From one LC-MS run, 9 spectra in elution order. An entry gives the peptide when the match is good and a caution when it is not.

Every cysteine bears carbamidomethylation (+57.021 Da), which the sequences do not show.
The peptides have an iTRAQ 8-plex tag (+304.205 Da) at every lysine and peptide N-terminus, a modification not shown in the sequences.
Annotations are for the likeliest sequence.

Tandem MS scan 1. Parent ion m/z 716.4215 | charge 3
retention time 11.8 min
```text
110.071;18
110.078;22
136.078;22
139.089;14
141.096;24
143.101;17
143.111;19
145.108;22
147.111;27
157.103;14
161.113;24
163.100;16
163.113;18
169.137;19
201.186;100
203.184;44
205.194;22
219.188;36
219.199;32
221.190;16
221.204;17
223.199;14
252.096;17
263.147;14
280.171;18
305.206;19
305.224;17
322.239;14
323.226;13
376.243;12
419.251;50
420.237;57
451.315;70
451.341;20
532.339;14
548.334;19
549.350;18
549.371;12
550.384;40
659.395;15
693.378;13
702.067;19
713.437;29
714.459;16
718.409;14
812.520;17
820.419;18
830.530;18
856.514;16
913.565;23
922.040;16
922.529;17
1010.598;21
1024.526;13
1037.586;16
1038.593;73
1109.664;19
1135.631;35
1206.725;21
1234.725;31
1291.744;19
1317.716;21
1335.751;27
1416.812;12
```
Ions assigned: 136.078 (imm. Y), 420.237 (b1), 451.315 (y1), 550.384 (y2), 659.395 (b7-18^2+), 713.437 (y3), 812.520 (y4), 913.565 (y5), 1010.598 (a4), 1038.593 (b4), 1109.664 (y7), 1135.631 (b5), 1206.725 (a6), 1234.725 (b6), 1335.751 (b7), 1416.812 (b8-18)
Candidate sequences:
  DKGEPVTVYVK, very strong
Precursor mass error: -15.8 ppm
Protein match: C2H2-type domain-containing protein (Ahy_A06g027933, A0A445CQ48)
Residues the ladder does not order: K2-E4

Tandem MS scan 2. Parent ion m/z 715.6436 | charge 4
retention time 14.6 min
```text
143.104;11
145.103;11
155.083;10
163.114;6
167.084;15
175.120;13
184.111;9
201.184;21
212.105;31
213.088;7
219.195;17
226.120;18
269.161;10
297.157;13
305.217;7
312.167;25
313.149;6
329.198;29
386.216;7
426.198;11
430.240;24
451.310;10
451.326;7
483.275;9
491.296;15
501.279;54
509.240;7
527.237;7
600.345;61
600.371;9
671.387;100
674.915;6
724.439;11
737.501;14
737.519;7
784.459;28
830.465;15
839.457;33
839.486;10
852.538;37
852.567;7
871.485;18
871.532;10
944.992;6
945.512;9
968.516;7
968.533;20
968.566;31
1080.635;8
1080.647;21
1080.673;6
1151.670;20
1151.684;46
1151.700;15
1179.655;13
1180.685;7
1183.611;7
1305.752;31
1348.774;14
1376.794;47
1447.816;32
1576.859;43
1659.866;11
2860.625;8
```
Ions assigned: 175.120 (y1), 226.120 (internal APG), 297.157 (internal APGA), 312.167 (y3-17), 313.149 (internal TPN), 329.198 (y3), 426.198 (internal PGAAE), 430.240 (y4), 483.275 (y5-18), 501.279 (y5), 600.345 (y6), 671.387 (y7), 737.519 (b1), 784.459 (y8), 830.465 (b11-17^2+), 871.485 (y9)
Candidate sequences:
  KNEVAPGAAETPNTSLAVATPGR, strong
Precursor mass error: -9.0 ppm
Protein match: H15 domain-containing protein (Ahy_A05g022879, A0A445D1U9)
Residues the ladder does not order: N2-T14, P21-G22

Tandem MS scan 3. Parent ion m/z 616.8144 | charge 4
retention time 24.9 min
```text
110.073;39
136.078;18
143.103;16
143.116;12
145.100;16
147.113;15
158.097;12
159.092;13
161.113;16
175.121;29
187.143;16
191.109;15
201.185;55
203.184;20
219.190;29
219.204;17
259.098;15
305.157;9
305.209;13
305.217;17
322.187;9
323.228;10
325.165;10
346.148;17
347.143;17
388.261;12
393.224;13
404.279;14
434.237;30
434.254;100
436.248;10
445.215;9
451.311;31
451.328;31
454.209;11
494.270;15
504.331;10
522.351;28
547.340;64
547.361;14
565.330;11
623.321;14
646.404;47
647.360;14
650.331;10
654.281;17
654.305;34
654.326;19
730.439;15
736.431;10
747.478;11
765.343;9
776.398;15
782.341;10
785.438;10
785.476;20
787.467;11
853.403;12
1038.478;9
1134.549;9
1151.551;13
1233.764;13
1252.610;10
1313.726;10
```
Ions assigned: 110.073 (imm. H), 175.121 (y1), 305.157 (y2-17), 322.187 (y2), 393.224 (y3), 434.254 (b1), 494.270 (y4), 547.340 (b2), 646.404 (b3), 654.305 (y5), 765.343 (y6-17), 853.403 (y7), 1038.478 (y9), 1134.549 (y10-17), 1151.551 (y10), 1252.610 (y11), 1313.726 (b10)
Candidate sequences:
  ELVTLSGAHTIGQAQCTAFR, very strong
Precursor mass error: -22.8 ppm
Residues the ladder does not order: T4-H9, G12-Q13, A14-Q15

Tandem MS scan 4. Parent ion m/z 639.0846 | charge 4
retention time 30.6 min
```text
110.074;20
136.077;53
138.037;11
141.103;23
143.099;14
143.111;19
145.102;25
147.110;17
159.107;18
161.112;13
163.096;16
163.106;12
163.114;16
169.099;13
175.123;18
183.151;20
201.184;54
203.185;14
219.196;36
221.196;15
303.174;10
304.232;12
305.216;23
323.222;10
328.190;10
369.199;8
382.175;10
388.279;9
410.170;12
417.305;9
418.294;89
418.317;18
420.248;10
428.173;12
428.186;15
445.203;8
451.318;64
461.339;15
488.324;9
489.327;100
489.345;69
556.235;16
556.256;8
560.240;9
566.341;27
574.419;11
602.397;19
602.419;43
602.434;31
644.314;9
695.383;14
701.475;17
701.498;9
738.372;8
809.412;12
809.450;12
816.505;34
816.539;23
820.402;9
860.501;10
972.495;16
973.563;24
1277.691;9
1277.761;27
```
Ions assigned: 136.077 (imm. Y), 418.294 (b1), 428.173 (internal PASGD), 451.318 (y1), 461.339 (a2), 489.327 (b2), 556.235 (internal PASGDQ), 566.341 (y2), 574.419 (a3), 602.419 (b3), 695.383 (y3), 701.475 (b4), 809.412 (y4), 816.505 (b5), 972.495 (y5)
Candidate sequences:
  LAIVDPASGDQPLYNEDK, very strong
Precursor mass error: -19.2 ppm
Residues the ladder does not order: P6-L13

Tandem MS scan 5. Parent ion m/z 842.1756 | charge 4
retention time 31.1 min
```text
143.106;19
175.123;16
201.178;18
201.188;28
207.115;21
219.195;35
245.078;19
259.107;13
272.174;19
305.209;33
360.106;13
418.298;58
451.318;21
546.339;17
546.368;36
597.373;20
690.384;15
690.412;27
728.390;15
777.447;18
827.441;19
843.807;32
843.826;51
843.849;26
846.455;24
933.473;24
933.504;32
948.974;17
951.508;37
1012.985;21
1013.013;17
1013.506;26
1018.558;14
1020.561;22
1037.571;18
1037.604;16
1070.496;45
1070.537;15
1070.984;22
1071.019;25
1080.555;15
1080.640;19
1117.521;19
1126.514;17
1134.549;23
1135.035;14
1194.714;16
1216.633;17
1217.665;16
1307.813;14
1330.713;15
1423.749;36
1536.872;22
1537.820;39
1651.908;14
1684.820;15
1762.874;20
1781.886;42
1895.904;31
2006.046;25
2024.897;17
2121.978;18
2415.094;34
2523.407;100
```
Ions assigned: 272.174 (y2), 360.106 (internal DED), 418.298 (b1), 690.412 (b4), 728.390 (y5), 777.447 (b5), 846.455 (b6-18), 933.504 (b7-18), 951.508 (b7), 1012.985 (y16^2+), 1020.561 (y8-17), 1037.604 (y8), 1070.496 (y17^2+), 1080.555 (b8-18), 1134.549 (y18^2+), 1423.749 (y11), 1762.874 (y14-18), 1895.904 (y15), 2121.978 (y17-18), 2415.094 (y19)
Candidate sequences:
  LQSGSSSFQDEDEDIEEQPLVWNRPR, weak
  LQSGSSSFQDEDEDLEEQPLVWNRPR, weak

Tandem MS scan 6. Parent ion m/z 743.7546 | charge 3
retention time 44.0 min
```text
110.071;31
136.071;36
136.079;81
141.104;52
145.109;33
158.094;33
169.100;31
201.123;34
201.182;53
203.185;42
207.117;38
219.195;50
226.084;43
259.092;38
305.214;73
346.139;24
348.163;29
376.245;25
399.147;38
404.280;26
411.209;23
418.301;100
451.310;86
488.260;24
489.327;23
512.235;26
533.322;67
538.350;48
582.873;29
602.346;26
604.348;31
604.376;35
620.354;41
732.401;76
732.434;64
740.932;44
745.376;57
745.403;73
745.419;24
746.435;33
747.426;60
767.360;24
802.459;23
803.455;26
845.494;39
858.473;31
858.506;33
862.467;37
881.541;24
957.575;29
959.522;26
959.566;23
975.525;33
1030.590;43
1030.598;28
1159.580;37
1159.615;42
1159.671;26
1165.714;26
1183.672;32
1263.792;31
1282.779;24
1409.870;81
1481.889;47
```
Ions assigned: 158.094 (y1-17), 305.214 (cleaved tag), 418.301 (b1), 488.260 (y4), 489.327 (b2), 745.403 (y7), 845.494 (b5), 858.473 (y8), 862.467 (y16-17^2+), 1030.590 (b7), 1159.615 (b8)
Candidate sequences:
  LADQLNAEIVLGTVQNAR, strong
Precursor mass error: -0.5 ppm
Residues the ladder does not order: D3-L5, N6-A7, I9-V10, G12-V14, Q15-R18

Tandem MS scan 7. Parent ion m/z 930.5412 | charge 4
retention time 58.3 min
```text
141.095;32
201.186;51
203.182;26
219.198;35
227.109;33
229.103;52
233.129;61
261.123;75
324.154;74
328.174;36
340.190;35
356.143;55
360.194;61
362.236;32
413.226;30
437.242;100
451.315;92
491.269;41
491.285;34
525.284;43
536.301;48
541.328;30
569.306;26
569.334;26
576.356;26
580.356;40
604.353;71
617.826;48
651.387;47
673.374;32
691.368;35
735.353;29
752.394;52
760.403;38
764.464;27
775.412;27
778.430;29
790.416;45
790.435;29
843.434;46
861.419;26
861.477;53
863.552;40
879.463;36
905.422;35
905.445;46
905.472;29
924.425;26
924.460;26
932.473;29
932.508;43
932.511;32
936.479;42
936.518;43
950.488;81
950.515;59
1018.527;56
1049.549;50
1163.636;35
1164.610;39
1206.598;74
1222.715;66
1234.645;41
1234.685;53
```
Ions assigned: 324.154 (internal PPE), 362.236 (b1), 451.315 (y1), 491.269 (b2), 536.301 (internal PPEIV), 576.356 (a3), 580.356 (y2), 604.353 (b3), 651.387 (y3), 673.374 (b4-18), 760.403 (b5-18), 764.464 (y4), 778.430 (b5), 861.477 (b6-18), 863.552 (y5), 879.463 (b6), 932.508 (b7-18), 950.515 (b7), 1049.549 (b8), 1163.636 (b9), 1222.715 (y8), 1234.645 (b10), 1234.685 (y20-17^2+)
Candidate sequences:
  GELSSTAVNAPMVPPEIVSELAPYVVLAEK, strong
Precursor mass error: +26.7 ppm
Protein match: D-3-phosphoglycerate dehydrogenase (Ahy_B04g068939, A0A444ZB77)
Residues the ladder does not order: P11-A22, P23-V25

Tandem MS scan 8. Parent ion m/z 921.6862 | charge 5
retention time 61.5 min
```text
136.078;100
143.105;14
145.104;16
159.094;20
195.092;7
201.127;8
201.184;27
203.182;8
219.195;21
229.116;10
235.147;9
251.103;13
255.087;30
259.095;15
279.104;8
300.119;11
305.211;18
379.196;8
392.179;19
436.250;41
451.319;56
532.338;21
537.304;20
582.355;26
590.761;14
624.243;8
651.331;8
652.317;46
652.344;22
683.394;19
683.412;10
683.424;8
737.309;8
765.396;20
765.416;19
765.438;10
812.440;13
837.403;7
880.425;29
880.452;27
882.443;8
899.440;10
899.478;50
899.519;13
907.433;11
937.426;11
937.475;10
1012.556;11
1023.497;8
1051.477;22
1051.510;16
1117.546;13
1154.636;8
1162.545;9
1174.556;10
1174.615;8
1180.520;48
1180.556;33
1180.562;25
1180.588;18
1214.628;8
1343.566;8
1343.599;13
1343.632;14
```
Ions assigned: 136.078 (imm. Y), 159.094 (imm. W), 229.116 (internal DI), 305.211 (cleaved tag), 392.179 (internal YID), 436.250 (b1), 451.319 (y1), 537.304 (b2), 582.355 (y2), 652.317 (b3), 683.412 (y3), 765.416 (b4), 812.440 (y4), 880.452 (b5), 882.443 (y5-17), 899.478 (y5), 937.475 (b6), 1012.556 (y6), 1051.510 (b7), 1154.636 (y8), 1162.545 (b8-18), 1180.556 (b8), 1343.599 (b9)
Candidate sequences:
  MTDIDGNEYIDYVGSWGPAIIGHADDQVLAALSETMK, strong
Precursor mass error: +26.8 ppm
Protein match: glutamate-1-semialdehyde 2,1-aminomutase (Ahy_A03g016588, A0A445E3R9)
Residues the ladder does not order: I10-L29

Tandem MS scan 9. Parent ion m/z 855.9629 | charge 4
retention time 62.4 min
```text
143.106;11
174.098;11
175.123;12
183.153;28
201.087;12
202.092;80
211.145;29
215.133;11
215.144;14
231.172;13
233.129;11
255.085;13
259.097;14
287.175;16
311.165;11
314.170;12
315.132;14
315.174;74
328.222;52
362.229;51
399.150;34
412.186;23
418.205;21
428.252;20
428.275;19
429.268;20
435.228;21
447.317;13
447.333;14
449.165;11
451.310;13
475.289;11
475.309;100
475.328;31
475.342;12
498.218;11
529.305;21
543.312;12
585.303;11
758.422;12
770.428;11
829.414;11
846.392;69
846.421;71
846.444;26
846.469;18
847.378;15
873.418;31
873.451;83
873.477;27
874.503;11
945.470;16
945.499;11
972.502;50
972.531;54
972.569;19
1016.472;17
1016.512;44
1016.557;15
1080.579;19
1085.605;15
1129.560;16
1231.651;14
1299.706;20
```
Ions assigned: 362.229 (b1), 399.150 (internal PADD), 418.205 (y3-17), 435.228 (y3), 447.317 (a2), 449.165 (internal DFGE), 475.309 (b2), 498.218 (internal PADDV), 758.422 (b5), 846.421 (y7), 873.451 (b6), 945.470 (y8), 972.531 (b7), 1016.512 (y9), 1085.605 (b8), 1299.706 (b10)
Candidate sequences:
  GIPADDVIVDFGEQIMSVTIAVPGQEPYR, strong
Precursor mass error: +18.6 ppm
Residues the ladder does not order: P3-D5, V9-D10, F11-I20, P23-E26, P27-R29

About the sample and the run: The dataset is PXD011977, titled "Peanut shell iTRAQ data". Species: Arachis hypogaea. The sample: run type: fraction series; material: shell; extract: high-pH reversed-phase peptide fraction; itraq channels: mixed treatment conditions. The digesting enzyme was trypsin. Acquisition was done on TripleTOF 5600.